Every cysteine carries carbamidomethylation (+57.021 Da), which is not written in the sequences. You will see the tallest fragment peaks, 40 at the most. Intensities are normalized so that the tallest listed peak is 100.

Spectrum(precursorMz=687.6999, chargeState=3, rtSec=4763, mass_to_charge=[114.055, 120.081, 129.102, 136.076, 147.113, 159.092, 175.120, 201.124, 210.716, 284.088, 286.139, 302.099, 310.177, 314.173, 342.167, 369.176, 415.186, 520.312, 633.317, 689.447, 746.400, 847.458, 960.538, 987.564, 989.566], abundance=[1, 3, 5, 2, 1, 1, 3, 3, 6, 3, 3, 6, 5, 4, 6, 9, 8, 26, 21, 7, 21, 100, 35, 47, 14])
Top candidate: [Acetyl]-ADLEGALSFKPSPSVPLYK, probability 90%
Modifications: acetylation on the N-terminus
Formula: C96H149N21O29
Calculated monoisotopic mass: 2060.0830 Da
Error: -2.5 ppm
Bond coverage: 5 of 18
Source protein: Galactokinase (CHLRE_17g732300v5, A0A2K3CR25)
Position in protein: 2-20
Labelled peaks: 114.055 b_1 | 120.081 imm. F | 129.102 y_1-H2O | 136.076 imm. Y | 147.113 y_1 | 310.177 y_2 | 314.173 a_3 | 342.167 b_3 | 369.176 int(PSPS) | 520.312 y_4
Likely co-fragmented peptide: EGDILTLLESER [z=2] - 175.120 y_1 | 302.099 b_3 | 415.186 b_4 | 633.317 y_5 | 847.458 y_7 | 960.538 y_8

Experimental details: The analysed material came from Chlamydomonas reinhardtii. Sample conditions: material: cells, membrane-enriched pellet; treatment: UV-B; time: 16 h; medium: High Salt Medium. Peptides were generated by digestion with trypsin. These spectra were measured on Q Exactive HF.